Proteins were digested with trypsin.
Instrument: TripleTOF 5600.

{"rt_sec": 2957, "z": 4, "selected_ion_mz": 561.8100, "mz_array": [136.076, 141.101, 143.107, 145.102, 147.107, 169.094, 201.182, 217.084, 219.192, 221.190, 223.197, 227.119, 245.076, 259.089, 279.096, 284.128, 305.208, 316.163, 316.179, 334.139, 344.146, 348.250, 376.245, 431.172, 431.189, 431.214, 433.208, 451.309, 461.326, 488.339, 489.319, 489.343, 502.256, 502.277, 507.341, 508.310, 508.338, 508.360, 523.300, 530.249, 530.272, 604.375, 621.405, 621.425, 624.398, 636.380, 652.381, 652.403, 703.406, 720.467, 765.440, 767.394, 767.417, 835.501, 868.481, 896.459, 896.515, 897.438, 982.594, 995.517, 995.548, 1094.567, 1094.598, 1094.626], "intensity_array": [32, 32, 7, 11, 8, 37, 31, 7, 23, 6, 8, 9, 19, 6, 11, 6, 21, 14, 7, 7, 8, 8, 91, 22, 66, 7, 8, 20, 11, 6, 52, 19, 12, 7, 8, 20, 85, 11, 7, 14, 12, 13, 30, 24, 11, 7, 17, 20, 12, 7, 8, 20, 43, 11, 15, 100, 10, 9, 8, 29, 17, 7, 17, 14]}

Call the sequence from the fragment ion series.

The neutral mass of the precursor (m/z 561.8100, 4+) is 2243.211 Da.

The y series goes from the C-terminus, and its starting value is water plus a proton (19.018):
y1 451.309: +432.291 = K(+304.21)
y2 508.338: +57.029 = G
y3 621.425: +113.087 = L/I
y 982.594: +361.169 = an unread stretch
Last y ion to MH+: 1261.62 = an unread stretch

Start at 1.007 (a proton) and follow the b series from the N-terminus:
b1 376.245: +375.238 = A with the terminal +304.21
b2 489.343: +113.098 = L/I
b3 652.403: +163.060 = Y
b4 767.417: +115.014 = D
b5 896.459: +129.042 = E
b7 1094.598: +198.139 = perhaps V + V

From b 1094.598, y 982.594 and the neutral mass: 168.03 = an unread stretch

Combined: [iTRAQ8plex]-ALYDE[198.139 Da][168.03 Da][361.169 Da]LGK[iTRAQ8plex]. These steps give only the mass of each gap. Each L may be isoleucine.

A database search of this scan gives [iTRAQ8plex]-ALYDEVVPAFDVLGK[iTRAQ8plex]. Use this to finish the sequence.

- VV: calculated 198.137, observed 198.139
- PA: calculated 168.090, observed 168.03
- FDV: calculated 361.164, observed 361.169
The peptide's calculated mass is 2243.266 Da.

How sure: 99%
Ions assigned:
  136.08 immonium Y
  316.16 int PAF
  334.14 int AFD
  344.15 int DEV
  348.25 a1
  376.25 b1
  431.19 int PAFD
  433.21 int AFDV
  451.31 y1
  489.34 b2
  508.34 y2
  621.43 y3
  624.40 a3
  652.40 b3
  767.42 b4
  896.46 b5
  982.59 y6
  995.55 b6
  1094.60 b7